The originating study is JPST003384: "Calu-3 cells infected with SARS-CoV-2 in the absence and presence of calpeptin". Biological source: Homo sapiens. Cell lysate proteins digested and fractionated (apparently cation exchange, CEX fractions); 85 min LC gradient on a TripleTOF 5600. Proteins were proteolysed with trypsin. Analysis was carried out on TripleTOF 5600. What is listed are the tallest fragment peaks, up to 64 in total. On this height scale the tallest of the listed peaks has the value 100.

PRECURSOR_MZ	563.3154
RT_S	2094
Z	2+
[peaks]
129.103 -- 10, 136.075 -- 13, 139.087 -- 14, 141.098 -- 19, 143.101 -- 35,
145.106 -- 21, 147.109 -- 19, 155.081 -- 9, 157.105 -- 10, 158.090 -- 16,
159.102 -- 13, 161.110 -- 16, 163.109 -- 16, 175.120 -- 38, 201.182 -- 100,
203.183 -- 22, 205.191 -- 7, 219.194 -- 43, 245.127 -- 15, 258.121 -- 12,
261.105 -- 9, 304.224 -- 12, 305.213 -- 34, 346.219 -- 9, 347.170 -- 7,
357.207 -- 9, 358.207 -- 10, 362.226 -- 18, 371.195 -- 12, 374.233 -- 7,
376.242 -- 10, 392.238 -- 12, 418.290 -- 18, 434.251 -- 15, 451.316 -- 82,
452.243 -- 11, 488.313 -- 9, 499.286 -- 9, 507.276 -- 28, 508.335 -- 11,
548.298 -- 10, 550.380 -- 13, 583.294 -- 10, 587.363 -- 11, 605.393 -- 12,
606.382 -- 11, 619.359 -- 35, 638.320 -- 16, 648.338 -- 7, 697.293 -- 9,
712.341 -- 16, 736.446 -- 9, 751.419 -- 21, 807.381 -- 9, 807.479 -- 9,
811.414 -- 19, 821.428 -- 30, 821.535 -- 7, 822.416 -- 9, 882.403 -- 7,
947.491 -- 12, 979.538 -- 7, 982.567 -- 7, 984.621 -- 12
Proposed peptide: [+304.2054]-SDMLLSR (80%)
Observed mass: 1124.616 Da
Interpreted peaks: 175.12 (y1), 488.31 (y4), 619.36 (y5), 392.24 (b1), 507.28 (b2), 638.32 (b3), 158.09 (y1-NH3), 245.13 (y2-NH3), 358.21 (y3-NH3), 305.21 (cleaved tag)